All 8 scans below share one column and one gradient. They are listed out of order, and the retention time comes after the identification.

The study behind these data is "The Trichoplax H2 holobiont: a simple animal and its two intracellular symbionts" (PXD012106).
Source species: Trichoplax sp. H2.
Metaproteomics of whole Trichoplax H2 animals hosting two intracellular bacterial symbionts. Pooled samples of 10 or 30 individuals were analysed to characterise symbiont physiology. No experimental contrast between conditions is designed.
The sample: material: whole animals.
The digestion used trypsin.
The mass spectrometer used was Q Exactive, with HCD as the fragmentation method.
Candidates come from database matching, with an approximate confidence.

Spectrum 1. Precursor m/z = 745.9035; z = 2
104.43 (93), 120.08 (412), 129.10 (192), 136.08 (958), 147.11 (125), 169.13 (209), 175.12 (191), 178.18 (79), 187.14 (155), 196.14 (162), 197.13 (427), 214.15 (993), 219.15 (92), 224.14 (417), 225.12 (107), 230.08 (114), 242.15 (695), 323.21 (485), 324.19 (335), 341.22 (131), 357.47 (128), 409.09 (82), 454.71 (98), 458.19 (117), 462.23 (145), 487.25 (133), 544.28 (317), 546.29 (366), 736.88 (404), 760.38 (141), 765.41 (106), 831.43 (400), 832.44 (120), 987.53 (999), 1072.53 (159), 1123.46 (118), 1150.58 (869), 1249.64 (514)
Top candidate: QIVYGVANAITGER (near certain, 99%)
Marked peaks: y10 at 987.53; a2 at 214.15; imm(Y) at 136.08; y11 at 1150.58; b2 at 242.15; y12 at 1249.64; b3-H2O at 323.21; b2-H2O at 224.14; y8 at 831.43; b3-NH3 at 324.19; b5-NH3 at 544.28; y1 at 175.12; y4 at 462.23; y7 at 760.38; b4-NH3 at 487.25; b3 at 341.22; b2-NH3 at 225.12
Elution time: 195.1 minutes

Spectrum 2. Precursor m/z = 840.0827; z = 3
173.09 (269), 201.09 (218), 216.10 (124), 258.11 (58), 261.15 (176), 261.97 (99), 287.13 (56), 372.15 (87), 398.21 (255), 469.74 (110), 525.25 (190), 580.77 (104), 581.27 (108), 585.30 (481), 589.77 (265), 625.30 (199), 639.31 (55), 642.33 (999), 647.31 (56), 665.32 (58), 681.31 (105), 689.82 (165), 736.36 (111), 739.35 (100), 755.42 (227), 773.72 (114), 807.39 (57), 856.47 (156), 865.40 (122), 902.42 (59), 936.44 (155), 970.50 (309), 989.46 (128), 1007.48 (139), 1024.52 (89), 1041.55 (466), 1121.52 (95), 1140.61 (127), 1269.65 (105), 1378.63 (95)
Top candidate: AEPSEHTIAANQEVANTLPFHNK (near certain, 99%)
Marked peaks: y5 at 642.33; y9 at 1041.55; y8 at 970.50; a2 at 173.09; y3 at 398.21; y6 at 755.42; b2 at 201.09; b12++ at 625.30; y2 at 261.15; b13++ at 689.82; y7 at 856.47; b9 at 936.44; b10 at 1007.48; b10-H2O at 989.46; y10 at 1140.61; internal-NT at 216.10; b8 at 865.40; y11 at 1269.65; b13-NH3++ at 681.31; b14++ at 739.35; b11 at 1121.52; b13 at 1378.63; y9-NH3 at 1024.52; internal-NQE at 372.15; internal-PSEHTI at 665.32; internal-QE at 258.11; internal-ANT at 287.13
Elution time: 155.5 minutes

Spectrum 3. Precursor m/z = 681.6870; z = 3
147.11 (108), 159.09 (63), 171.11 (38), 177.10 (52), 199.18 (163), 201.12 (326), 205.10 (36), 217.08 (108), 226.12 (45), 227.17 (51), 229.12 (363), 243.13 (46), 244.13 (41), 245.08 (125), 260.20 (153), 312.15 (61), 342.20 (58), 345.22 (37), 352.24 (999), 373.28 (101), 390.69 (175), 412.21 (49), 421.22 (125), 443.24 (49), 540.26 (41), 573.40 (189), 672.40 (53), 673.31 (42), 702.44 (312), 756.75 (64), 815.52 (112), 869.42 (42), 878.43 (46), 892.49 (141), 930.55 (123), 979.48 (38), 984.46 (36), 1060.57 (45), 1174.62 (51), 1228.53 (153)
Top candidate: FGPFHSPVDEDIESLLLK (near certain, 99%)
Marked peaks: y6 at 702.44; y5 at 573.40; b11 at 1228.53; y2 at 260.20; internal-HSPV at 421.22; y8 at 930.55; y7 at 815.52; y1 at 147.11; y3 at 373.28; internal-PVD at 312.15; a2 at 177.10; y10 at 1174.62; b6 at 673.31; b8 at 869.42; b2 at 205.10; b9 at 984.46
Elution time: 400.7 minutes

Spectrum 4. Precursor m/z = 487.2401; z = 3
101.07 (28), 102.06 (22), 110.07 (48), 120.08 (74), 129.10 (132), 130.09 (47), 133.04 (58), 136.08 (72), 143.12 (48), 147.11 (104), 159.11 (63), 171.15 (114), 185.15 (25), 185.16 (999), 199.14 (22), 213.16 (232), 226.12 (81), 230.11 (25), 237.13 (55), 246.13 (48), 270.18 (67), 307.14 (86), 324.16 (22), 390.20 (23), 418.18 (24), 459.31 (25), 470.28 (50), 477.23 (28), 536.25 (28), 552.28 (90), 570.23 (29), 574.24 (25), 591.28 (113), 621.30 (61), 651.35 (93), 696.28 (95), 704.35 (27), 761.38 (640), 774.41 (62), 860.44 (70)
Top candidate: VHSVEVIC[Carbamidomethyl]TQC[Carbamidomethyl]K (near certain, 99%)
Marked peaks: y1-H2O at 129.10; y1 at 147.11; y5 at 696.28; b6 at 651.35; b5 at 552.28; y2 at 307.14; imm(C(cam)) at 133.04; b2 at 237.13; imm(H) at 110.07; y1-NH3 at 130.09; y4 at 536.25; imm(Q) at 101.07; y3-NH3 at 418.18; b3 at 324.16; imm(E) at 102.06
Likely co-fragmented peptide: LVGLNSNEK (2+, m/z 487.27): b2 at 213.16; b3 at 270.18; y3 at 390.20; y4 at 477.23; y5 at 591.28; y7 at 761.38; y8 at 860.44
Elution time: 71.7 minutes

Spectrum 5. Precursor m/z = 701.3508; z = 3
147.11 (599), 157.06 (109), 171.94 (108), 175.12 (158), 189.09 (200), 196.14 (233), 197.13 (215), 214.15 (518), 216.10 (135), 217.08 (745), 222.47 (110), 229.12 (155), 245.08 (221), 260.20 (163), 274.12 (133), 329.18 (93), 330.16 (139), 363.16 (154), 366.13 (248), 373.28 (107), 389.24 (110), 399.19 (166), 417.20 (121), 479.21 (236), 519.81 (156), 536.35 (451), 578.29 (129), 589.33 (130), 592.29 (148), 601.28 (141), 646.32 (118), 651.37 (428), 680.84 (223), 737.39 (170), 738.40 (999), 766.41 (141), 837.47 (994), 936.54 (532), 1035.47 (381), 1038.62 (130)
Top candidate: SELSQFVDEMVVSDYLIK (near certain, 99%)
Marked peaks: y6 at 738.40; y7 at 837.47; b2 at 217.08; y1 at 147.11; y8 at 936.54; y4 at 536.35; y5 at 651.37; b9 at 1035.47; internal-SDY at 366.13; internal-SDYL at 479.21; internal-DE at 245.08; a2 at 189.09; b4-H2O at 399.19; y2 at 260.20; internal-SQF at 363.16; b3 at 330.16; internal-SQ at 216.10; b4 at 417.20; y3 at 373.28; internal-LSQ at 329.18
Elution time: 408.4 minutes

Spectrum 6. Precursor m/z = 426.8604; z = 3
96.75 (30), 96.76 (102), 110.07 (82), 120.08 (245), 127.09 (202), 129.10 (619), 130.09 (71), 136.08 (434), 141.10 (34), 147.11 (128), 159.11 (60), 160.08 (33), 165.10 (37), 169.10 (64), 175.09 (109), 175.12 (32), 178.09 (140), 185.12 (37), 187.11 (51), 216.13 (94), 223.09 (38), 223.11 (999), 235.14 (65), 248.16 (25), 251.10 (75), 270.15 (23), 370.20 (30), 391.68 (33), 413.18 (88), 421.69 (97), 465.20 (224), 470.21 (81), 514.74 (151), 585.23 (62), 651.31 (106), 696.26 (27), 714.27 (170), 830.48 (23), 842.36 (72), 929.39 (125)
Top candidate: SYVSKEDC[Carbamidomethyl]YK (near certain, 99%)
Marked peaks: a2 at 223.11; y1-H2O at 129.10; imm(Y) at 136.08; y7++ at 465.20; y5 at 714.27; y8++ at 514.74; y1 at 147.11; y6++ at 421.69; internal-SK at 216.13; y6-NH3++ at 413.18; y3 at 470.21; b2 at 251.10; y6 at 842.36; y1-NH3 at 130.09; internal-VS-H2O at 169.10; y4 at 585.23; internal-VS-CO at 159.11; internal-VS at 187.11; y5-H2O at 696.26
Elution time: 44.1 minutes

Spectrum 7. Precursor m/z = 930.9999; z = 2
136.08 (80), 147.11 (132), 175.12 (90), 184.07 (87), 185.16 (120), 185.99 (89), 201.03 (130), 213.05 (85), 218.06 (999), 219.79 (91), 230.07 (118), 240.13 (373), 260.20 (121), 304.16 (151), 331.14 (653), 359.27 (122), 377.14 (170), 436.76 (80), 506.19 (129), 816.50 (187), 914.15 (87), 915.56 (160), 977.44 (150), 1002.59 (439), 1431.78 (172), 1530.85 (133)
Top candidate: GC[Carbamidomethyl]IVDSNLSVLNMVVIK (near certain, 99%)
Marked peaks: b2 at 218.06; b3 at 331.14; y9 at 1002.59; y7 at 816.50; y13 at 1431.78; y8 at 915.56; y14 at 1530.85; y1 at 147.11; y3 at 359.27; y2 at 260.20
Elution time: 374.1 minutes

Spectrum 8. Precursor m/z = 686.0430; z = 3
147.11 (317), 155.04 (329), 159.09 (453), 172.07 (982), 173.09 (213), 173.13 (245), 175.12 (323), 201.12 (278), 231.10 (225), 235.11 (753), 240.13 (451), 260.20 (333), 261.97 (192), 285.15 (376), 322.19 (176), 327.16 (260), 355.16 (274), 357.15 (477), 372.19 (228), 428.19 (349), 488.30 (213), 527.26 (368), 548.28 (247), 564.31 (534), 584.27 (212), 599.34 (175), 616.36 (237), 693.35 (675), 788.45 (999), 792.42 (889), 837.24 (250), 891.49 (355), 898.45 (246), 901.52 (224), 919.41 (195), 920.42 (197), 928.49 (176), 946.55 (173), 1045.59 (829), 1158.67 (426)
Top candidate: GNLSPMQAVIGSITAQEVLK (near certain, 99%)
Marked peaks: y7 at 788.45; b2 at 172.07; y10 at 1045.59; internal-PMQ at 357.15; y11 at 1158.67; b3 at 285.15; internal-PMQAV at 527.26; internal-PMQA at 428.19; y2 at 260.20; b2-NH3 at 155.04; y1 at 147.11; internal-LS at 201.12; b4-NH3 at 355.16; internal-LS-CO at 173.13; y5 at 616.36; b4 at 372.19; y4 at 488.30; internal-TA at 173.09; y5-NH3 at 599.34
Likely co-fragmented peptide: DFKEKDFEQVVEFIER (3+, m/z 686.68): y1 at 175.12; y4 at 564.31; y5 at 693.35; y6 at 792.42; y7 at 891.49
Elution time: 393.9 minutes